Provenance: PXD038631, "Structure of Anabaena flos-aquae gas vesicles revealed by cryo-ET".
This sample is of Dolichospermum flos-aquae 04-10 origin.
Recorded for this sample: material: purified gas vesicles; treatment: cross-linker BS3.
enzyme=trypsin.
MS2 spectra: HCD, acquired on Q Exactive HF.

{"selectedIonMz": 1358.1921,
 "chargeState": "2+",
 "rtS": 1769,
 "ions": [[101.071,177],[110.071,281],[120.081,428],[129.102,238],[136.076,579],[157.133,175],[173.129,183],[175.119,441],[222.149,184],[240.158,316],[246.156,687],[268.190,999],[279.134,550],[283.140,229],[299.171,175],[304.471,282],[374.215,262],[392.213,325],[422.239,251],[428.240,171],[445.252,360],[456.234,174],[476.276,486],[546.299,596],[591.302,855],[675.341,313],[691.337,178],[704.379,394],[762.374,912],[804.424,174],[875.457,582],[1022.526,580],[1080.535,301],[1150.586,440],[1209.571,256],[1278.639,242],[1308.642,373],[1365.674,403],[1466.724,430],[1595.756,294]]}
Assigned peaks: 175.119 y1 +R, 246.156 y2 +A, 374.215 y3 +Q, 445.252 y4 +A, 546.299 y5 +T, 675.341 y6 +E, 762.374 y7 +S, 875.457 y8 +L, 1022.526 y9 +F, 1150.586 y10 +Q, 1278.639 y11 +Q, 1365.674 y12 +S, 1466.724 y13 +T, 1595.756 y14 +E, 101.071 Imm-Q, 120.081 Imm-F, 136.076 Imm-Y
Interpretation: LLAFYQEVRETSQQFLSETAQAR
Confidence: 0.99
Chemical formula: C120H187N33O39; Calculated monoisotopic mass: 2714.3664 Da; Precursor error: +1.2 ppm; Matched intensity: 51%; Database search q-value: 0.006; Protein match: Gas vesicle protein GvpC (gvpC, A0ACC7S114); Residues: 114-136; Organism: Dolichospermum flos-aquae; Precursor neutral mass: 2714.370 Da; Peptide ends: one end was not made by the enzyme